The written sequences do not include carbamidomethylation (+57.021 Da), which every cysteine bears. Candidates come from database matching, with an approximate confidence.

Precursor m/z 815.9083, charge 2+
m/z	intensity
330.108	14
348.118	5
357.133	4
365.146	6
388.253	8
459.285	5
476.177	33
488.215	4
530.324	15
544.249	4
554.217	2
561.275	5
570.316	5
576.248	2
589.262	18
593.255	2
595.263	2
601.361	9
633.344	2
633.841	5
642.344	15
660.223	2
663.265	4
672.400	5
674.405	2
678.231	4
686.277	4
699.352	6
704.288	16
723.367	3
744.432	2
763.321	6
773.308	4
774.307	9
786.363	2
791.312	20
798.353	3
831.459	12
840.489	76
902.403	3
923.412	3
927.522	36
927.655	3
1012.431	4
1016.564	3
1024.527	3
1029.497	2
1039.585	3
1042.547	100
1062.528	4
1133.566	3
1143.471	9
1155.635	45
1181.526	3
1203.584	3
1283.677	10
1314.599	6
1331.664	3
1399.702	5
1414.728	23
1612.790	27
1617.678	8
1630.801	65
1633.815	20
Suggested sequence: DTMQIDSPAAAAAQLK, very strong, 99%
Modifications: none; Monoisotopic mass: 1629.8032 Da; Precursor error: -0.7 ppm; Matched intensity: 75%; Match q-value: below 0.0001; Species: Periconia digitata; Measured neutral mass: 1629.802 Da; Order taken from the database: D1-T2, P8-A9, Q14-K16
What each peak is: b3-H2O at 330.108, b3 at 348.118, y3 at 388.253, y4 at 459.285, b4 at 476.177, int. MQID at 488.215, y5 at 530.324, b5 at 589.262, y6 at 601.361, y13-H2O++ at 633.344, y13-NH3++ at 633.841, y13++ at 642.344, y7 at 672.400, b6-H2O at 686.277, y14-NH3++ at 699.352, b6 at 704.288, a7 at 763.321, b7-H2O at 773.308, b7 at 791.312, y9 at 840.489, y10 at 927.522, b10-H2O at 1012.431, y11-H2O at 1024.527, y11 at 1042.547, y12 at 1155.635, y13 at 1283.677, y14 at 1414.728, precursor at 1630.801

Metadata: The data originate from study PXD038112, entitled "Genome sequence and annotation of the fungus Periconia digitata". The sample analysed here came from Periconia digitata. Proteomic data were generated to support genome annotation of the fungus Periconia digitata, grown in several liquid media. Mycelium proteins were extracted sequentially with different buffers and analysed by LC-MS/MS. Experimental condition: strain: Y3 (CNCM I-4278); material: mycelium. Enzymatic digestion was performed using trypsin. Measurements were performed with timsTOF Pro as the instrument.